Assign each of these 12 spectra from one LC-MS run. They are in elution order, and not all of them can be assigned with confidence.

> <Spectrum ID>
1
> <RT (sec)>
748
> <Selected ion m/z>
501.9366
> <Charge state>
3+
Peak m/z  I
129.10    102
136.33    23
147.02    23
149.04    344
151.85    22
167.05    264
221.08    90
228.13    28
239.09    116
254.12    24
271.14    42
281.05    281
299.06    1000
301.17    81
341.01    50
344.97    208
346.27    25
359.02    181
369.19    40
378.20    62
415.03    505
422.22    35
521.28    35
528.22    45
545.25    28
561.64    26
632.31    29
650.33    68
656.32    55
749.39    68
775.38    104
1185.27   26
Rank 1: NRPC[Carbamidomethyl]KVVEVSTSK - good, 90%
Mods: carbamidomethylation on C4 | Order not fixed by the main ion series: N1-R2, P3-K5, S10-K13
Fragment annotation: y1-18 = 129.10, b2-17 = 254.12, b2 = 271.14, b6-18^2+ = 369.19, b6^2+ = 378.20, y4 = 422.22, y5 = 521.28, y6-18 = 632.31, y6 = 650.33, b5 = 656.32, y7 = 749.39

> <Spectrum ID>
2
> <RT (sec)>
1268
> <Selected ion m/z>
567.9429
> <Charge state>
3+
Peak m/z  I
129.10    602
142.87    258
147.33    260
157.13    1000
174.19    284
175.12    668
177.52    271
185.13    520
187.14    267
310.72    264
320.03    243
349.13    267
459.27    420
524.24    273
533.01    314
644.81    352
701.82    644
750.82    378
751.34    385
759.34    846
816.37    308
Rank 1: ALDNLQTENEDQRR - good, 90%
Mods: none | Order not fixed by the main ion series: A1-L2, L5-Q6, T7-D11, Q12-R13
Fragment annotation: a2 = 157.13, y1 = 175.12, b2 = 185.13, y3 = 459.27, y8^2+ = 524.24, y10^2+ = 644.81, y11^2+ = 701.82, y12-17^2+ = 750.82, y12^2+ = 759.34

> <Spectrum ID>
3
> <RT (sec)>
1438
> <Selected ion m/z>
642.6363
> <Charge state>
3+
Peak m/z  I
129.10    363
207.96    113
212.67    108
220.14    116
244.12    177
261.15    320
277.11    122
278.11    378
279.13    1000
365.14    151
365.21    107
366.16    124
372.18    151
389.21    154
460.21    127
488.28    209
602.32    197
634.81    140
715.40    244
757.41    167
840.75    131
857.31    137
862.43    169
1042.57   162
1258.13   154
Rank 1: M[Oxidation]STKEVDEQM[Oxidation]INVQNK - tentative, 45%; else M[Oxidation]STKEVDEQM[Oxidation]LNVQNK - tentative, 45%
Mass alone cannot separate the I and L versions.
Fragment annotation for the leading candidate: y1-18 = 129.10, y2-17 = 244.12, y2 = 261.15, y3-17 = 372.18, y3 = 389.21, y4 = 488.28, y5 = 602.32, y6 = 715.40, y7 = 862.43

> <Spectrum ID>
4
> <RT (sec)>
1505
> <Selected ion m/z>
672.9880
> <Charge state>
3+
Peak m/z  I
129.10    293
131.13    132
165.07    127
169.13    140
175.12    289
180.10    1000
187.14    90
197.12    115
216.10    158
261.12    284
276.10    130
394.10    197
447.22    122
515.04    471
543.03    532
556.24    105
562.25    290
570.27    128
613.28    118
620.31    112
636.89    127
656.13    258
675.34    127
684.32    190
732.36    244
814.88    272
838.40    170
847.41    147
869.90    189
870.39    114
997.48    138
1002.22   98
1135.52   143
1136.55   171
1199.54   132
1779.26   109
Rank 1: IM[Oxidation]QSQTLSDANKQAYM[Oxidation]R - good, 90%
Mods: oxidation on M2 and oxidation on M16 | Order not fixed by the main ion series: I1-M2, S4-L7, S8-D9, A10-K12, A14-M16
Fragment annotation: y1 = 175.12, b2 = 261.12, y4 = 556.24, y5-64 = 620.31, y5 = 684.32, y14^2+ = 814.88, y15-18^2+ = 869.90, y15-17^2+ = 870.39, y8 = 997.48, y10 = 1199.54

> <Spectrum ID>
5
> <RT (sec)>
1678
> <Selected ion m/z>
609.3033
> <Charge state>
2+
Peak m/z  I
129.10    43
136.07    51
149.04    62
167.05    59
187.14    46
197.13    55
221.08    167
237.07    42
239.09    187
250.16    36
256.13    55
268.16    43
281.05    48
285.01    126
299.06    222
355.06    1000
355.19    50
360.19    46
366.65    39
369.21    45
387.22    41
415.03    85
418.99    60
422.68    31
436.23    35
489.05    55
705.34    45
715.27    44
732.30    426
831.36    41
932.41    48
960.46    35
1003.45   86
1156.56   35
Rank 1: ITATVPC[Carbamidomethyl]DAGGR - good, 90%
Mods: carbamidomethylation on C7 | Order not fixed by the main ion series: I1-T2, P6-D8, A9-R12
Fragment annotation: a2 = 187.14, b2-18 = 197.13, b3-18 = 268.16, y4 = 360.19, y7^2+ = 366.65, b4-18 = 369.21, b4 = 387.22, y7-17 = 715.27, y7 = 732.30, y8 = 831.36, y9 = 932.41, y10 = 1003.45

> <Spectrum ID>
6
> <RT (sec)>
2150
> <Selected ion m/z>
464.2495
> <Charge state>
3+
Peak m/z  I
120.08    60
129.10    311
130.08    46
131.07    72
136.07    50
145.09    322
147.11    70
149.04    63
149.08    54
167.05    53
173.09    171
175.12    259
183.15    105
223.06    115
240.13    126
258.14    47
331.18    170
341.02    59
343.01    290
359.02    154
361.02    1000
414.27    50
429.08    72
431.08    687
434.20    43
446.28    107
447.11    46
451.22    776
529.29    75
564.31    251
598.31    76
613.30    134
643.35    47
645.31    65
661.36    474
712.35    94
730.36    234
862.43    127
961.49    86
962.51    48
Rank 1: TAEKVSNPLFER - firm, 99%
Mods: none | Order not fixed by the main ion series: T1-A2, E3-K4, S6-N7, F10-E11
Fragment annotation: imm F = 120.08, a2 = 145.09, b2 = 173.09, y1 = 175.12, internal EK-18 = 240.13, internal EK = 258.14, y5^2+ = 331.18, y3-17 = 434.20, y3 = 451.22, b5 = 529.29, y4 = 564.31, b6-18 = 598.31, y5-18 = 643.35, y5 = 661.36, b7-18 = 712.35, b7 = 730.36, y7 = 862.43, y8 = 961.49

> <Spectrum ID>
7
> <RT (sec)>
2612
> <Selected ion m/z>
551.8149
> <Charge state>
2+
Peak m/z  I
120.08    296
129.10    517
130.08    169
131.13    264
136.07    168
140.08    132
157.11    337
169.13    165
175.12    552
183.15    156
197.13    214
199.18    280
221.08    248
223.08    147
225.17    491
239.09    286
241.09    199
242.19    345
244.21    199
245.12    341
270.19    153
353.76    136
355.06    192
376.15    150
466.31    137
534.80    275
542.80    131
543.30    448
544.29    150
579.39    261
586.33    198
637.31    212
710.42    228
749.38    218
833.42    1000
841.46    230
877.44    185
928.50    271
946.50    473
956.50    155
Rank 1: RIPVIMMSR - firm, 99%
Mods: none | Order not fixed by the main ion series: P3-V4
Fragment annotation: y1-18 = 157.11, y1 = 175.12, a2 = 242.19, y2-17 = 245.12, b2 = 270.19, y3-17 = 376.15, b4 = 466.31, parent-18^2+ = 542.80, parent-17^2+ = 543.30, b5 = 579.39, y5 = 637.31, b6 = 710.42, y7 = 833.42, b7 = 841.46, b8 = 928.50, y8 = 946.50

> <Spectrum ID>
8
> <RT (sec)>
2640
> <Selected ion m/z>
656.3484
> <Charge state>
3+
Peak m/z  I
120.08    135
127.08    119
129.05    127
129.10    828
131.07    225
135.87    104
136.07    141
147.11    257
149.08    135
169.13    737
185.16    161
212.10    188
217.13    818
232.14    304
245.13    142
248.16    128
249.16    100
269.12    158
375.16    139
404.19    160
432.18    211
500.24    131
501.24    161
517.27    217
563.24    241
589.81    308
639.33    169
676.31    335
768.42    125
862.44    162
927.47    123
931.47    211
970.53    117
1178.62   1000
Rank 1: IMGPNYIPGEKKDLYTK - good, 90%
Mods: none | Protein: Elongation factor 2 (LOS1, Q9ASR1) | Protein's organism: Arabidopsis thaliana | Order not fixed by the main ion series: G3-Y6, P8-K12, D13-Y15
Fragment annotation: y1-18 = 129.10, imm Y = 136.07, y1 = 147.11, a2 = 217.13, b2 = 245.13, y2 = 248.16, internal GPN = 269.12, internal PNY = 375.16, internal GPNY = 432.18, y10^2+ = 589.81, y5 = 639.33, b6 = 676.31, y16^2+ = 927.47, y10 = 1178.62

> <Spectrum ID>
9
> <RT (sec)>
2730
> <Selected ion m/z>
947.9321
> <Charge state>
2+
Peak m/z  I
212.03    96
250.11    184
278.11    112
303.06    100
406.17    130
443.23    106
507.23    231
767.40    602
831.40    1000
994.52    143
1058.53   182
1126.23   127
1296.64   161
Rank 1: NYQEGNMNIPQVAM[Oxidation]NR - good, 90%
Mods: oxidation on M14 | Order not fixed by the main ion series: N1-Y2, E4-M7, N8-I9, P10-V12, A13-R16
Fragment annotation: a2 = 250.11, b2 = 278.11, b3 = 406.17, y4-64 = 443.23, y4 = 507.23, y7 = 831.40, y9-64 = 994.52, y9 = 1058.53, y12-64 = 1296.64

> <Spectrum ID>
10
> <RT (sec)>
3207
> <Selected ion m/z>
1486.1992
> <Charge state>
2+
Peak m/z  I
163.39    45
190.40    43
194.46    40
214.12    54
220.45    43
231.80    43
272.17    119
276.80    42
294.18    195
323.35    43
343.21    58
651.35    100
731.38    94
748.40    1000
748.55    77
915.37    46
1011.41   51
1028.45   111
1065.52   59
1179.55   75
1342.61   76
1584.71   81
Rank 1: NVAASQDDNIVLM[Oxidation]NQYNTSEPPPNAPR - good, 90%
Mods: oxidation on M13 | Order not fixed by the main ion series: N1-V2, A3-N9, V11-M13, N14-Q15, T18-E20, P22-N24, P26-R27
Fragment annotation: b2 = 214.12, y2 = 272.17, y3 = 343.21, y6 = 651.35, y7-17 = 731.38, y7 = 748.40, b9 = 915.37, b10-17 = 1011.41, b10 = 1028.45, y10 = 1065.52, y11 = 1179.55, y12 = 1342.61, y14 = 1584.71

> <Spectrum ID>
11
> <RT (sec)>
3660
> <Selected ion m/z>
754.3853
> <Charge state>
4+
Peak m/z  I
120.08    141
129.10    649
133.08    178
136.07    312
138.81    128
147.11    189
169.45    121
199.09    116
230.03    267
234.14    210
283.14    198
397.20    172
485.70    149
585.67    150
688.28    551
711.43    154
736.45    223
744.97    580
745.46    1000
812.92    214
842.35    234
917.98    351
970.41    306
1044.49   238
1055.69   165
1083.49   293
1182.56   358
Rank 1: SREEGEPGQIVKIEAPIHSSNVM[Oxidation]LYSK - good, 90%
Mods: oxidation on M23 | Order not fixed by the main ion series: S1-E6, P7-G8, K12-H18, S19-L24
Fragment annotation: y1-18 = 129.10, imm Y = 136.07, y1 = 147.11, y2 = 234.14, internal PGQ = 283.14, y3 = 397.20, b9^2+ = 485.70, b6 = 688.28, b8 = 842.35, b9 = 970.41, y9 = 1044.49, b10 = 1083.49, b11 = 1182.56

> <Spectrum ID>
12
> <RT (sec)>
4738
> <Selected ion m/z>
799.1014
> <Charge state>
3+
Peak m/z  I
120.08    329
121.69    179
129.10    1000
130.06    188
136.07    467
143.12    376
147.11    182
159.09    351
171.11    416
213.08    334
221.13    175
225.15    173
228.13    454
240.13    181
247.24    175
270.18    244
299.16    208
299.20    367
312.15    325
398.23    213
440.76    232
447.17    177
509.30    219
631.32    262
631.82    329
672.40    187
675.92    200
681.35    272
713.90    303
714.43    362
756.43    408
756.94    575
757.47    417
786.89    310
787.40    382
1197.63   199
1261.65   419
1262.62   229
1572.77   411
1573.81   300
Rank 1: AVGVQGLVVPDVPLEETEM[Oxidation]LRK - tentative, 60%
Fragment annotation: y1-18 = 129.10, a2 = 143.12, y1 = 147.11, b2 = 171.11, b3 = 228.13, internal GLV = 270.18, internal VPD = 312.15, internal VQGL = 398.23, y10^2+ = 631.32, y10^2+ M+1 = 631.82, y13^2+ = 786.89, y10-64 = 1197.63, y10 = 1261.65, y13 = 1572.77

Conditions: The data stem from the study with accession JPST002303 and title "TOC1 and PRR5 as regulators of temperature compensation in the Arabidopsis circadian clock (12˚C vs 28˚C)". Derived from Arabidopsis thaliana. The study asks how the Arabidopsis circadian clock keeps a period near 24 h across ambient temperatures, focusing on the clock proteins TOC1 and PRR5 and their temperature-dependent degradation by the E3 ligase LKP2. These proteomics runs compare plants at 12 °C and 28 °C. The protease here was trypsin. Recorded with HCD fragmentation (instrument: Orbitrap Exploris 480).